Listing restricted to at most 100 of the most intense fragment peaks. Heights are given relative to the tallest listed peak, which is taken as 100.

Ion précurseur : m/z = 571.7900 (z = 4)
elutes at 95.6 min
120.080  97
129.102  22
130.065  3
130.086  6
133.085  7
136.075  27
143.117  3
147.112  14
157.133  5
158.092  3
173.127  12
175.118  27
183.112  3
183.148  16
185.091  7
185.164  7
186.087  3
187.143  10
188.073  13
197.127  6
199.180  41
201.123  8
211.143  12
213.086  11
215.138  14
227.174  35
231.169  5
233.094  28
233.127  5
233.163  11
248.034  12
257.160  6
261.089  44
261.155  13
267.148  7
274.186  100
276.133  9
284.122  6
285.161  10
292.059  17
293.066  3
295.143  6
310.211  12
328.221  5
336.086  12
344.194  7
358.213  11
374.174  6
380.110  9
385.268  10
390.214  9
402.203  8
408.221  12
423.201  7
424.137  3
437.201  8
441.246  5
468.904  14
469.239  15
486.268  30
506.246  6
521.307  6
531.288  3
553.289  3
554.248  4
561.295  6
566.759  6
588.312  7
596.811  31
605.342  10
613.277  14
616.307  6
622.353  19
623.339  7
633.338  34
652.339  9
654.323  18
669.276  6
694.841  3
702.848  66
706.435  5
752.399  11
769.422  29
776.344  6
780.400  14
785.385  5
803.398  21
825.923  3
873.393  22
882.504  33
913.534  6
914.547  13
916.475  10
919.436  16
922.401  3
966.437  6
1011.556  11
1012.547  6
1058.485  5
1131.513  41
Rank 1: PLFQFFVPDALNDRHPDVR at M+1 - fairly confident / PLFQ(deam)FFVPDALNDRHPDVR - doubtful
Chemical formula: C106H155N29O28 | Theoretical neutral mass: 2282.1596 Da | Intensity explained: 39% | Species: Homo sapiens | Precursor neutral mass: 2283.131 Da (M+1 peak) | Stretches of unproven order: P1-L2, L11-D13, R14-D17
Marked peaks, taking the likeliest candidate: 274.186 (y2); 120.080 (Imm-F); 702.848 (y12^2); 633.338 (b5); 596.811 (y10^2); 486.268 (b4); 175.118 (y1); 654.323 (y11^2); 183.148 (a2); 469.239 (b4-NH3); 468.904 (y12^3); 780.400 (b6); 211.143 (b2); 358.213 (b3); 605.342 (a5); 390.214 (y6^2); 344.194 (internal FVP); 423.201 (internal FQF); 506.246 (internal DRHP); 616.307 (b5-NH3); 284.122 (internal PDA); 257.160 (y2-NH3); 561.295 (y9^2); 825.923 (y14^2); 158.092 (y1-NH3)

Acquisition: In terms of species, the sample is from Homo sapiens. Recorded for this sample: run type: fraction series; strain: HEK293; material: cells; dose: 1 mg peptide; fraction: 03. Cleaved with trypsin. Fragmentation method: HCD.